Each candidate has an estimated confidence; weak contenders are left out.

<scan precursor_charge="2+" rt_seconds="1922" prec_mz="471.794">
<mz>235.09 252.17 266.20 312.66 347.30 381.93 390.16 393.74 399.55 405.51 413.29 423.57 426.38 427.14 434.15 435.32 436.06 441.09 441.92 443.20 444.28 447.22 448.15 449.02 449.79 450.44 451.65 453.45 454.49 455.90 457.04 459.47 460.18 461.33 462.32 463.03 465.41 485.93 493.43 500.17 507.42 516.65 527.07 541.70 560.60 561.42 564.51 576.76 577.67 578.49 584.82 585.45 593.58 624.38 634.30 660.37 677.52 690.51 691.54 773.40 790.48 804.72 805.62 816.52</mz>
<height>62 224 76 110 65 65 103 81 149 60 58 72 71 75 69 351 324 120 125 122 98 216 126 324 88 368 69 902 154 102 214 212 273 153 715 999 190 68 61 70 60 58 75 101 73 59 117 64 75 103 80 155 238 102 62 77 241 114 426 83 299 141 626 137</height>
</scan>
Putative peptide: HNIQALLK[+6.0201], very high
Mods: a heavy SILAC label on K8; Explained intensity: 33%; Cleavages seen: 6 of 7; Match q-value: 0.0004; Source protein: cAMP-dependent protein kinase type I-alpha regulatory subunit (Prkar1a, Q9DBC7); Position in protein: 25-32; Protein's organism: Mus musculus; Stretches of unproven order: A5-L6
Peak identities:
266.20	y2+
450.44	y4+
578.49	y5+
691.54	y6+
805.62	y7+
252.17	b2+
493.43	b4+
677.52	b6+
790.48	b7+
235.09	b2-NH3+
347.30	b3-H2O+
660.37	b6-NH3+
773.40	b7-NH3+
463.03	parent-H2O++

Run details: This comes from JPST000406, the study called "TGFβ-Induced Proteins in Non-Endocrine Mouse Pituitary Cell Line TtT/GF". The sample under study is from Mus musculus. Recorded for this sample: strain: TtT/GF; material: cultured cells; silac mix: vehicle (light) and TGFβ (heavy); fraction: fraction 20. Digestion of the proteins employed trypsin. Note that the instrument was LTQ Orbitrap. MS2 resolution: low (0.5 m/z tolerance).